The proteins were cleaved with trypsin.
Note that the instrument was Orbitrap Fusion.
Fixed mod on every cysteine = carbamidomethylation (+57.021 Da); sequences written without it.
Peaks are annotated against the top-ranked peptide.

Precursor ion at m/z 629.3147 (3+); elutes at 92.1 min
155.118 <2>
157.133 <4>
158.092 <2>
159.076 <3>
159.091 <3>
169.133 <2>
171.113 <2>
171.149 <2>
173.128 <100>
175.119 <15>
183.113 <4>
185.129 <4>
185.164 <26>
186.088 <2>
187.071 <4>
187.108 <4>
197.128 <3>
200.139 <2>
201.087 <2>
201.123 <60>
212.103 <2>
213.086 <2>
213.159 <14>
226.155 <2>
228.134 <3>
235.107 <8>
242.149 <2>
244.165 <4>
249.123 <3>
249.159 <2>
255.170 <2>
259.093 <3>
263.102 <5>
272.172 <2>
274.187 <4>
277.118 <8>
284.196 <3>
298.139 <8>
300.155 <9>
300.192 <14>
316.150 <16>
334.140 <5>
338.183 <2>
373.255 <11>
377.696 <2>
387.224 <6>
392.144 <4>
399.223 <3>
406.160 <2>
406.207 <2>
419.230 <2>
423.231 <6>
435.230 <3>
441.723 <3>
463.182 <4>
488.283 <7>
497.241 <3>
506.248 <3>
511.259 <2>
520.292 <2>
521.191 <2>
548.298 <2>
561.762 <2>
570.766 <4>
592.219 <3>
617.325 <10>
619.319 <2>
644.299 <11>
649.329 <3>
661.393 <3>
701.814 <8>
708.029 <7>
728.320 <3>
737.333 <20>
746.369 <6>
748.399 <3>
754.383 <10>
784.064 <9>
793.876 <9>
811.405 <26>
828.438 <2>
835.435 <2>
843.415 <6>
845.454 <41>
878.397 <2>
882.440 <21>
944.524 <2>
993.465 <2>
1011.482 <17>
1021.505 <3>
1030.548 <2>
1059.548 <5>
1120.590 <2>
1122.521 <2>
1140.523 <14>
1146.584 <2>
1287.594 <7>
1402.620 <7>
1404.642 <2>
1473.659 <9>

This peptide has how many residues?
Its length is 17 residues.

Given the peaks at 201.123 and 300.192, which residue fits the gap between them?
Difference 99.069, in line with valine (V) (residue mass 99.068).

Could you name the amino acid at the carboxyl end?
Arginine, written R.

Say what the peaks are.
173.128 = a2, 201.123 = b2, 185.164 = int(VI-CO), 811.405 = y7, 882.440 = y8, 737.333 = y13++, 1011.482 = y9, 175.119 = y1, 300.192 = b3, 1140.523 = y10, 213.159 = int(VI), 373.255 = y3, 644.299 = y11++, 617.325 = y5, 754.383 = y6, 1473.659 = y13, 300.155 = int(IAD), 793.876 = y14++, 277.118 = int(FE), 235.107 = int(DF-CO), 701.814 = y12++, 488.283 = y4, 1402.620 = y12, 1287.594 = y11, 843.415 = y15++, 334.140 = int(ADF), 263.102 = int(DF), 274.187 = y2, 185.129 = int(IA), 187.071 = int(AD), 570.766 = y10++, 392.144 = int(DFE), 463.182 = int(ADFE), 157.133 = int(IA-CO), 183.113 = b2-H2O, 506.248 = y9++, 441.723 = y8++, 399.223 = int(VIAD), 497.241 = y9-H2O++, 728.320 = y13-H2O++, 284.196 = int(VIA), 249.123 = int(FE-CO), 159.076 = int(AD-CO), 259.093 = int(EE), 158.092 = y1-NH3, 1122.521 = y10-H2O, 377.696 = y6++, 406.207 = y7++, 993.465 = y9-H2O, 561.762 = y10-H2O++, 201.087 = int(EA), 406.160 = int(FEE)

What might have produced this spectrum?
TVVIADFEEAGHEDVVR
Assignment confidence: 0.99